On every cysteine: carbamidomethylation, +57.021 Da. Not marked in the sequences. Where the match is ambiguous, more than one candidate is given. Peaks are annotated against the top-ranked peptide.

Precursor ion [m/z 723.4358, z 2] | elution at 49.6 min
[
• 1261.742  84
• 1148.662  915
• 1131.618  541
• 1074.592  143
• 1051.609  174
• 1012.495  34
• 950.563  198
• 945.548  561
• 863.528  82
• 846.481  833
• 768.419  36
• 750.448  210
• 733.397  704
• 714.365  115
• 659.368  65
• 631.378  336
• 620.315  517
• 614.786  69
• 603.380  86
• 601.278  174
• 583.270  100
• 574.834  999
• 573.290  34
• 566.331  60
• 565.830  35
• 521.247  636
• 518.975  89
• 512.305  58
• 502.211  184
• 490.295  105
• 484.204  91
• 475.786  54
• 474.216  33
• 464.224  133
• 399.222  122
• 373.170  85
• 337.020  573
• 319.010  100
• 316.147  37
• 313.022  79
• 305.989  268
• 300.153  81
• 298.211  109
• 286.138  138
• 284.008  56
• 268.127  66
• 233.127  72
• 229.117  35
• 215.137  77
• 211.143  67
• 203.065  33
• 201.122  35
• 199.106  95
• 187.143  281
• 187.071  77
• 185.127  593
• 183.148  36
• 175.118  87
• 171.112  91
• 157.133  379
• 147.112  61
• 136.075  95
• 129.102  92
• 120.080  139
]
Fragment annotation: 147.112 y(1)+; 490.295 y(4)+; 603.380 y(5)+; 750.448 y(6)+; 863.528 y(7)+; 950.563 y(8)+; 475.786 y(8)++; 1051.609 y(9)+; 1148.662 y(10)+; 574.834 y(10)++; 1261.742 y(11)+; 631.378 y(11)++; 185.127 b(2)+; 298.211 b(3)+; 129.102 y(1)-H2O+; 565.830 y(10)-H2O++; 157.133 a(2)+; 171.112 int. PT-CO; 183.148 int. LP-CO; 187.143 int. LT-CO; 199.106 int. PT; 201.122 int. SI; 211.143 int. LP; 215.137 int. LT; 268.127 int. PTS-H2O; 286.138 int. PTS; 399.222 int. LPTS; 659.368 int. PTSIFL; 120.080 immonium F
Peptide: AILPTSIFLTNKK
Chance of being right: 0.99
Mods: none
Theoretical neutral mass: 1444.8654 Da
Mass error: -5.7 ppm
Share of listed intensity explained: 46%
Bonds covered: 9 of 12
Protein match: Protein arginine N-methyltransferase 5 (PRMT5, O14744)
Observed mass: 1444.857 Da
Stretches of unproven order: A1-I2, T10-K12

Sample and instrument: The sample material stems from Homo sapiens. Peptide fragmentation: HCD.